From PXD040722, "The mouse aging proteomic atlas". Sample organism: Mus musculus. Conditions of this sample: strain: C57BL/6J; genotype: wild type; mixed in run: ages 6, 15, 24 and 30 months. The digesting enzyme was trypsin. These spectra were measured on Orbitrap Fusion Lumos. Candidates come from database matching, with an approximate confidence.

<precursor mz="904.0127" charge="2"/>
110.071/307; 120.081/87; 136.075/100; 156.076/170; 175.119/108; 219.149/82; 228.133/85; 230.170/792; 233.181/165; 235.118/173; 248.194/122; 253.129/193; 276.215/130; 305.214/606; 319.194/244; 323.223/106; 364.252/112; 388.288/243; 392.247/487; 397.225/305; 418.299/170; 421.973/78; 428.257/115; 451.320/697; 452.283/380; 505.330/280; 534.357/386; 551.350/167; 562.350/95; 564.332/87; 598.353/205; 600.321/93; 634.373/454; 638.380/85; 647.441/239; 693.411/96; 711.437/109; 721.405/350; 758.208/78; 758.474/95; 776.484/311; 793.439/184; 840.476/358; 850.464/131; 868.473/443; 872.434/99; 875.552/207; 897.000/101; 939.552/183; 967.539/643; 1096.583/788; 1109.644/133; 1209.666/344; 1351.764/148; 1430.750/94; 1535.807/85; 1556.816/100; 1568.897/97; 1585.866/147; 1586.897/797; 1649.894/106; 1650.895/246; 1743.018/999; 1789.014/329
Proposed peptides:
#1 [TMTpro]-SLESFVELM[Oxidation]K[TMTpro]	0.99
Mods: a TMTpro tag on the N-terminus, oxidation on M9 and a TMTpro tag on K10
Molecular formula: C69[13C]14H137N13[15N]4O24S
Precursor mass error: +0.8 ppm
Matched intensity: 47%
Cleavages seen: 9 of 9
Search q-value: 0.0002
Labelled peaks:
120.081  imm(F)
305.214  tag ion
364.252  a1
392.247  b1
451.320  y1
505.330  b2
534.357  y2-64
598.353  y2
634.373  b3
647.441  y3-64
693.411  a4
711.437  y3
721.405  b4
776.484  y4-64
840.476  y4
850.464  b5-18
868.473  b5
875.552  y5-64
939.552  y5
967.539  b6
1096.583  b7
1209.666  b8